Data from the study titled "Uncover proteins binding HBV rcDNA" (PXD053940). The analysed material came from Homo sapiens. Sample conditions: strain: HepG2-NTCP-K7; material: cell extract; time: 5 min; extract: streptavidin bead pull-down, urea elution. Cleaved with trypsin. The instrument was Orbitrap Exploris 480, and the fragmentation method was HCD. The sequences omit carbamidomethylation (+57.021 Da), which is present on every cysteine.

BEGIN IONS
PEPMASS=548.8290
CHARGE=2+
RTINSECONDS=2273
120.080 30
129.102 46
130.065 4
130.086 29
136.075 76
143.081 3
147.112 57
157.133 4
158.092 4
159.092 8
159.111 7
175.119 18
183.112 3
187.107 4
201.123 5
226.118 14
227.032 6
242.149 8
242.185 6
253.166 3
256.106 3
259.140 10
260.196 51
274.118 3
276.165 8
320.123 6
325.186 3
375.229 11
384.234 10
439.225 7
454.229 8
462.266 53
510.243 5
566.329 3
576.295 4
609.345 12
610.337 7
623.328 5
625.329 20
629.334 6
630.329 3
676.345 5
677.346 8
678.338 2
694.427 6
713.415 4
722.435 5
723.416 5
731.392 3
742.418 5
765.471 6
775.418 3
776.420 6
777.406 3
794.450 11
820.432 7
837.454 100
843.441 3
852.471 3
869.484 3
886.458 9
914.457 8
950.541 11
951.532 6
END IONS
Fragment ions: b7 837.454; y1 147.112; y2 260.196; y1-H2O 129.102; y1-NH3 130.086; b5 609.345; b8 950.541; b3 384.234; PQID internal 454.229; b7-NH3 820.432; y2-H2O 242.185; b6 722.435; y6 713.415
Candidate: (carb)-AIRPQIDLK
Reliability: 0.75
Next best: none close
Neutral mass: 1095.643 Da